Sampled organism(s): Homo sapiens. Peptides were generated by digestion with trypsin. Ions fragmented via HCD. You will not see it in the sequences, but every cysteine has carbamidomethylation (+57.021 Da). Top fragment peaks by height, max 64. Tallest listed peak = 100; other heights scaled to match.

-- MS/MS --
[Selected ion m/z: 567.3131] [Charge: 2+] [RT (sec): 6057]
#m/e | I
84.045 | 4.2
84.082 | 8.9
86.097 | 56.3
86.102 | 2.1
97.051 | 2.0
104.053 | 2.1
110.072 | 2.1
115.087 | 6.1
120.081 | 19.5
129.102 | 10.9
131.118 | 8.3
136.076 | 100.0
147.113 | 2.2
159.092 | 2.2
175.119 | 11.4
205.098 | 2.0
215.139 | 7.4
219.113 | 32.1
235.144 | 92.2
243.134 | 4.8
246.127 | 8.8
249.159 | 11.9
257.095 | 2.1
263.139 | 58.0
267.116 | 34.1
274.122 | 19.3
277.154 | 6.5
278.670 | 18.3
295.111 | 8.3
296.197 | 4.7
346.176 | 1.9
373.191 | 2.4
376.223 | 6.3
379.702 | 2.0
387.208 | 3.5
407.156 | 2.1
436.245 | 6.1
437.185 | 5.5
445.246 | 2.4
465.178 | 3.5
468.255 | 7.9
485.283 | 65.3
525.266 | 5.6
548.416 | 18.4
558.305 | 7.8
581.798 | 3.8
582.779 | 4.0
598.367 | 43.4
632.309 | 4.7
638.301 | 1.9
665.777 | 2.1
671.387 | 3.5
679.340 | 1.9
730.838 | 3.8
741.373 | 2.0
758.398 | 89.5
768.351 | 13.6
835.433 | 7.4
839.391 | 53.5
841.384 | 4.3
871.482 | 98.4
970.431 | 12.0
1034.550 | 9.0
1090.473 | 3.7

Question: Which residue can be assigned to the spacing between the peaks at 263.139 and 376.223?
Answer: The gap comes to 113.084. The residue that fits is leucine or isoleucine (L/I), residue mass 113.084.

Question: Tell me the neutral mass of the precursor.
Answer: The calculation (m/z − 1.00728) × 2 returns 1132.612 Da.

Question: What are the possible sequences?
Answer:
* VYLCLPNVR - 99%

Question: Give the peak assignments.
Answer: imm. Y 136.076 | y7+ 871.482 | a2+ 235.144 | y6+ 758.398 | y4+ 485.283 | b2+ 263.139 | imm. L/I 86.097 | y5+ 598.367 | int. LC 274.122 | int. YL-CO 249.159 | y1+ 175.119 | y8+ 1034.550 | int. LC-CO 246.127 | y4-NH3+ 468.255 | prec-H2O++ 558.305 | int. YL 277.154 | b3+ 376.223 | y7++ 436.245 | int. YLC 437.185 | int. LCL 387.208 | y6++ 379.702 | y6-NH3+ 741.373

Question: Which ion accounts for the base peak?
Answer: The ion at m/z 136.076 is imm. Y, corresponding to the immonium ion of tyrosine.

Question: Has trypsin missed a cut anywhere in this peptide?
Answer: No, none.

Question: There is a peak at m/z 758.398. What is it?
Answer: m/z 758.398 represents y6+, namely the last 6 residues (CLPNVR), charge 1+.

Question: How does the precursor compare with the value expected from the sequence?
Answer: Theoretical m/z 567.3104; mass error +4.7 ppm.